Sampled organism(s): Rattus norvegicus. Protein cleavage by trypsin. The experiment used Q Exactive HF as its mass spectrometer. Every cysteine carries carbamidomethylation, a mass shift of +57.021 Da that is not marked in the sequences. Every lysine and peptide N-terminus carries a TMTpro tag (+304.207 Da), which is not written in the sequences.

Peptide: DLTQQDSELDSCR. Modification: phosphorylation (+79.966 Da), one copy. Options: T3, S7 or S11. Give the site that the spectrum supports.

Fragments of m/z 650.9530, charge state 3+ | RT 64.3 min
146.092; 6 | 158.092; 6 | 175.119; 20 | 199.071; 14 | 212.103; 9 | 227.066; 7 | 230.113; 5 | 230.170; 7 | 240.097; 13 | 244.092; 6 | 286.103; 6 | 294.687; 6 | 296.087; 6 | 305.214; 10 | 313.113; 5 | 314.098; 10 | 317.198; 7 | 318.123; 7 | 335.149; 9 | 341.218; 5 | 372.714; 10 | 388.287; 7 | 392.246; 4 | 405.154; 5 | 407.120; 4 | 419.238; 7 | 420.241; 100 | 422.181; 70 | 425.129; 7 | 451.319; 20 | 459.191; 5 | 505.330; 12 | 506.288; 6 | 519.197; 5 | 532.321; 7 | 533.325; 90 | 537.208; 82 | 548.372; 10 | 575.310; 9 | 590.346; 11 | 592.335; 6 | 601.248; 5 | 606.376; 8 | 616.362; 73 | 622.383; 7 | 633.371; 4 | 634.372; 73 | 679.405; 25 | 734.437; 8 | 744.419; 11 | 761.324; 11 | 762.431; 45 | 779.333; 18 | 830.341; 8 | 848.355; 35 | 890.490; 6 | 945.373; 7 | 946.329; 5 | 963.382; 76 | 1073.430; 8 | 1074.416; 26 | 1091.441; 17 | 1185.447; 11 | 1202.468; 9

Ion evidence (b(3) at 634.372, b(4) at 762.431 and b(5) at 890.490) fits S7, not T3. The assignment to S7 agrees with y(3) at 422.181, y(4) at 537.208 and y(6) at 779.333, while the assignment to S11 does not. Assigned site S7: DLTQQDS[+79.9663]ELDSCR.

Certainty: 0.99
Fragment assignments:
| m/z | ion |
|---|---|
| 420.24 | b(1) |
| 533.33 | b(2) |
| 537.21 | y(4) |
| 963.38 | y(8)-H3PO4 |
| 616.36 | b(3)-H2O |
| 634.37 | b(3) |
| 422.18 | y(3) |
| 762.43 | b(4) |
| 848.36 | y(7)-H3PO4 |
| 175.12 | y(1) |
| 779.33 | y(6) |
| 1091.44 | y(9)-H3PO4 |
| 505.33 | a(2) |
| 744.42 | b(4)-H2O |
| 761.32 | y(6)-H2O |
| 305.21 | tag ion |
| 212.10 | int(TQ-H2O) |
| 335.15 | y(2) |
| 734.44 | a(4) |
| 606.38 | a(3) |
| 318.12 | y(2)-NH3 |
| 890.49 | b(5) |
| 158.09 | y(1)-NH3 |
| 244.09 | int(QD) |
| 230.11 | int(TQ) |
| 946.33 | y(7) |
| 405.15 | y(3)-NH3 |
| 519.20 | y(4)-H2O |
| 392.25 | a(1) |